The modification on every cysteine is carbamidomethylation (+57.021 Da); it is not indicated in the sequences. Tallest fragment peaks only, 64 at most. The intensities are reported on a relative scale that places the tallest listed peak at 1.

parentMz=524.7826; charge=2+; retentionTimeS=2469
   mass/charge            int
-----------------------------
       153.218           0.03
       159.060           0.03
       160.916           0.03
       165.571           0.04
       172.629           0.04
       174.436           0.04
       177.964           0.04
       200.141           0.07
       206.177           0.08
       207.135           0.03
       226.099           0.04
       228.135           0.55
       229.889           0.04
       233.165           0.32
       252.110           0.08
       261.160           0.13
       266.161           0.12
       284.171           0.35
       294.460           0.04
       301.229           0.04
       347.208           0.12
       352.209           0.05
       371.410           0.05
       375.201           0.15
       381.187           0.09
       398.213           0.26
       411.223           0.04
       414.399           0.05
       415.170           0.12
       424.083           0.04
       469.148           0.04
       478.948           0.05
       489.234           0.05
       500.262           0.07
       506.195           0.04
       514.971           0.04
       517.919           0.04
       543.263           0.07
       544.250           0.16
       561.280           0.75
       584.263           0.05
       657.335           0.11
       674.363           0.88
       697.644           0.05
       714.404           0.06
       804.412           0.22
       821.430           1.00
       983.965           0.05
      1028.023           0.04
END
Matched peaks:
| m/z | ion |
|---|---|
| 284.17 | y2 +HK |
| 398.21 | y3 +N |
| 561.28 | y4 +Y |
| 674.36 | y5 +I |
| 821.43 | y6 +F |
| 411.22 | y6²⁺ |
| 228.14 | b3 +GGL |
| 375.20 | b4 +F |
| 266.16 | y2-H2O |
| 381.19 | y3-NH3 |
| 544.25 | y4-NH3 |
| 657.34 | y5-NH3 |
| 804.41 | y6-NH3 |
| 200.14 | a3 |
| 347.21 | a4 |
| 233.17 | internal LF-CO |
| 252.11 | internal NH |
| 261.16 | internal LF |
| 415.17 | internal YNH |
Candidate: GGLFIYNHK
Posterior probability: 99%
Other contenders: none
Mods: none; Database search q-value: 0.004; Cleavage: one end was not made by the enzyme; Residues the ladder does not order: G1-L3, H8-K9

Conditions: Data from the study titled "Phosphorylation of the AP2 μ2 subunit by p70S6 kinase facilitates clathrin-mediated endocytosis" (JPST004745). The sample originates from Rattus rattus. Enzyme: trypsin. What were the spectra measured on? LTQ Orbitrap Elite.